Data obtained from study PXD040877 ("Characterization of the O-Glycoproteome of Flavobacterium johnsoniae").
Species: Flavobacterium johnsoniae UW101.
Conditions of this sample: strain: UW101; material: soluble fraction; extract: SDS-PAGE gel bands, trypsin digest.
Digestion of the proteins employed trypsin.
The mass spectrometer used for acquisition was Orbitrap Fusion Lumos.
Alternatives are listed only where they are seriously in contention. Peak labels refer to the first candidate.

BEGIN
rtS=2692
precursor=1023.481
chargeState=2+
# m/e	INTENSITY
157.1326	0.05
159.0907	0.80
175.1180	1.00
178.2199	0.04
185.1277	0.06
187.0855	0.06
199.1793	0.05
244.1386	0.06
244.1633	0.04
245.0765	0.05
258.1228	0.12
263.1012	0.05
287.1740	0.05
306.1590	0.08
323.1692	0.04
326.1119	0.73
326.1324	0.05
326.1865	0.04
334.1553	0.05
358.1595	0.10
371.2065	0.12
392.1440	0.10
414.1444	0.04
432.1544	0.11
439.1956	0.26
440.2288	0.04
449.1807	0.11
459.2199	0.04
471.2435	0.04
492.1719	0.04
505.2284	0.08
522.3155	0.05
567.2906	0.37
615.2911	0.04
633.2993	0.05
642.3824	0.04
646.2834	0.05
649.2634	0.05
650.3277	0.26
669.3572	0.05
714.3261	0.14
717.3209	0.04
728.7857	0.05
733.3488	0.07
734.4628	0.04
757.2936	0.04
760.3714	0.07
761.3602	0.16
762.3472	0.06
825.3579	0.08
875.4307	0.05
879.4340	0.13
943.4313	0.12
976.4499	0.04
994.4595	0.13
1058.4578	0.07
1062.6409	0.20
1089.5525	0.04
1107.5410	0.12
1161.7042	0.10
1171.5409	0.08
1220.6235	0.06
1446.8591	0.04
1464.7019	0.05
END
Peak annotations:
175.12,y1
326.11,y2
439.20,y3
567.29,y4
714.33,y5
943.43,y7
1058.46,y8
1171.54,y9
185.13,b2
371.21,b3
633.30,b5
762.35,b6
875.43,b7
650.33,y5-CH4SO
825.36,y6-NH3
879.43,y7-CH4SO
994.46,y8-CH4SO
1107.54,y9-CH4SO
1220.62,y10-CH4SO
1464.70,y12-CH4SO
615.29,b5-H2O
157.13,a2
245.08,internal DE
258.12,internal AW
263.10,internal FD
306.16,internal WF-CO
334.16,internal WF
358.16,internal DEL
392.14,internal FDE
449.18,internal WFD
471.24,internal DELL
492.17,internal DTQM(+15.99)
505.23,internal FDEL
159.09,imm. W
First choice: LAWFDELLDTQM(+15.99)KIC(+47.98)R
How sure: 90%
Modified residues: oxidation on M12 and trioxidation on C15; Monoisotopic mass: 2044.9598 Da; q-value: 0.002; Source protein: SnoaL-like domain-containing protein (Fjoh_1338, A5FK93); Position in protein: 98-113